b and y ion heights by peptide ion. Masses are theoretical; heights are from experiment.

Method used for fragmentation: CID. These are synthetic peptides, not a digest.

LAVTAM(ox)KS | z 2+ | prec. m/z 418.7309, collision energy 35
185.128|0.500 = b2
234.145|0.030 = y2
284.197|0.190 = b3
326.670|0.220 = y6^2+
362.189|0.020 = y7^2+
366.210|0.130 = b7^2+
381.180|0.150 = y3
385.245|0.110 = b4
452.217|0.180 = y4
456.282|0.040 = b5
553.265|0.580 = y5
603.317|0.050 = b6
652.333|1.000 = y6
723.371|0.080 = y7
731.412|0.040 = b7

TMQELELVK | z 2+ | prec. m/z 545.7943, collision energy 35
233.095|0.180 = b2
246.181|0.040 = y2
301.200|0.020 = y5^2+
359.265|0.070 = y3
361.154|0.060 = b3
429.750|0.370 = y7^2+
488.308|0.120 = y4
490.197|0.070 = b4
495.270|0.080 = y8^2+
601.392|0.110 = y5
603.281|0.040 = b5
730.435|0.280 = y6
732.323|0.050 = b6
845.407|0.050 = b7
858.493|1.000 = y7
944.476|0.170 = b8

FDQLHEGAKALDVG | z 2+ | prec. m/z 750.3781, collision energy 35
263.103|0.020 = b2
391.161|0.080 = b3
403.219|0.030 = y4
474.256|0.030 = y5
498.759|0.030 = y10^2+
504.245|0.050 = b4
513.754|0.060 = b9^2+
549.272|0.170 = b10^2+
555.301|0.020 = y11^2+
602.351|0.080 = y6
605.814|0.190 = b11^2+
619.330|0.120 = y12^2+
641.304|0.230 = b5
663.328|0.610 = b12^2+
673.388|0.060 = y7
676.844|0.070 = y13^2+
712.862|1.000 = b13^2+
730.409|0.130 = y8
770.347|0.180 = b6
827.368|0.050 = b7
859.452|0.140 = y9
898.405|0.220 = b8
996.511|0.210 = y10
1026.500|0.130 = b9
1097.537|0.070 = b10
1109.595|0.050 = y11
1210.621|0.090 = b11
1325.648|0.030 = b12

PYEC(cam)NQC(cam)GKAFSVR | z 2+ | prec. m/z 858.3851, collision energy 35
261.123|0.092 = b2
274.187|0.071 = y2
361.219|0.347 = y3
390.166|0.173 = b3
462.740|0.020 = y8^2+
508.288|0.582 = y4
526.769|0.041 = y9^2+
550.197|0.133 = b4
569.226|0.010 = b9^2+
579.325|0.979 = y5
583.790|0.020 = y10^2+
664.240|0.633 = b5
678.279|0.020 = b11^2+
707.420|0.143 = y6
721.795|0.051 = b12^2+
728.327|1.000 = y12^2+
764.441|0.571 = y7
771.329|0.041 = b13^2+
792.298|0.194 = b6
809.859|0.612 = y13^2+
924.472|0.663 = y8
952.329|0.092 = b7
1009.350|0.020 = b8
1052.531|0.316 = y9
1137.445|0.275 = b9
1166.573|0.357 = y10
1208.482|0.194 = b10
1326.604|0.347 = y11
1355.551|0.245 = b11
1442.583|0.071 = b12
1455.647|0.184 = y12
1541.651|0.163 = b13
1618.710|0.010 = y13

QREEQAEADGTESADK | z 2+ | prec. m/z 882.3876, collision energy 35
262.140|0.020 = y2
285.167|0.020 = b2
333.177|0.020 = y3
420.209|0.140 = y4
543.252|0.090 = b4
549.251|0.030 = y5
650.299|0.030 = y6
671.311|0.040 = b5
672.787|0.030 = b12^2+
707.321|1.000 = y7
742.348|0.070 = b6
751.821|0.010 = b14^2+
809.335|0.230 = b15^2+
818.358|0.040 = y15^2+
822.348|0.090 = y8
871.390|0.070 = b7
893.385|0.160 = y9
942.428|0.090 = b8
1022.427|0.070 = y10
1057.454|0.560 = b9
1093.464|0.060 = y11
1114.476|0.020 = b10
1215.524|0.030 = b11
1221.523|0.050 = y12
1344.566|0.120 = b12
1350.566|0.030 = y13
1431.598|0.030 = b13
1479.608|0.030 = y14
1502.635|0.040 = b14
1617.662|0.080 = b15

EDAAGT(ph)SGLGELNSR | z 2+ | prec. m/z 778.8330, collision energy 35
262.151|0.070 = y2
316.114|0.030 = b3
376.194|0.200 = y3
387.151|0.060 = b4
394.717|0.060 = y7^2+
423.227|0.010 = y8^2+
444.173|0.040 = b5
466.743|0.030 = y9^2+
489.278|0.470 = y4
557.250|0.020 = y10^2+
585.761|0.060 = y11^2+
618.321|0.240 = y5
621.280|0.300 = y12^2+
625.187|0.020 = b6
656.798|0.290 = y13^2+
675.342|0.970 = y6
712.219|0.290 = b7
714.312|0.150 = y14^2+
769.240|1.000 = b8
788.426|0.140 = y7
845.448|0.450 = y8
882.324|0.070 = b9
932.480|0.270 = y9
939.346|0.020 = b10
1068.388|0.060 = b11
1113.494|0.070 = y10
1170.515|0.220 = y11
1181.472|0.030 = b12
1241.552|0.070 = y12
1295.515|0.020 = b13
1312.589|0.020 = y13
1382.547|0.040 = b14
1427.616|0.020 = y14